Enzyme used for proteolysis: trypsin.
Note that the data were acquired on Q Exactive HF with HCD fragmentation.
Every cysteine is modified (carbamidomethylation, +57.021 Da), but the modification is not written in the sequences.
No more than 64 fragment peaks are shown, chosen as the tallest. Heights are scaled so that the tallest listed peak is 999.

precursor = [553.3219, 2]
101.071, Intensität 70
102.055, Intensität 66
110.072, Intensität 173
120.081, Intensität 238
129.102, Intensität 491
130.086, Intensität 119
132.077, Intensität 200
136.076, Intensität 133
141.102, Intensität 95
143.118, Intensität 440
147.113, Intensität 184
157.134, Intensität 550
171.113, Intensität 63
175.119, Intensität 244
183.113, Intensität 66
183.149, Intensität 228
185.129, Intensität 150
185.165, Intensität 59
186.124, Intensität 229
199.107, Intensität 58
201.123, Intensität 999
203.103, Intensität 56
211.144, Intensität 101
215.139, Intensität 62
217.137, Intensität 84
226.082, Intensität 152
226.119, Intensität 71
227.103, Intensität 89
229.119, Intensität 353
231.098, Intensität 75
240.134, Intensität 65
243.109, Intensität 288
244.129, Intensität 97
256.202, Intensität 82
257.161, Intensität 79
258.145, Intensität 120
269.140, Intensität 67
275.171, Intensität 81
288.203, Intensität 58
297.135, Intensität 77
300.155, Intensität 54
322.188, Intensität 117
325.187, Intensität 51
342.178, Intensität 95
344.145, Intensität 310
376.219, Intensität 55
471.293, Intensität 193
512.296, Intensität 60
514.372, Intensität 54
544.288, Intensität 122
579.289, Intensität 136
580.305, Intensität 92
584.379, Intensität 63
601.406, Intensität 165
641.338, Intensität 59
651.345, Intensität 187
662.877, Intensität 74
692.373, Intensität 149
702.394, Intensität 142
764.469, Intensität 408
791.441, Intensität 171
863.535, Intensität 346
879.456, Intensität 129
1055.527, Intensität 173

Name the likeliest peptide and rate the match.
NQVYSLLLR
ID confidence: high, 99%
Runners-up: none in contention

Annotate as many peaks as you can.
y1: 175.119
y2: 288.203
y4: 514.372
y5: 601.406
y6: 764.469
y7: 863.535
b2: 243.109
b3: 342.178
y5-17: 584.379
b2-17: 226.082
imm(Q): 101.071
imm(Y): 136.076
Probably mixed in: DLDIAGFTQK (2+, m/z 554.29): y1 147.113, b2 229.119, y2 275.171, b3 344.145, y3 376.219, y5 580.305, y6 651.345, y8 879.456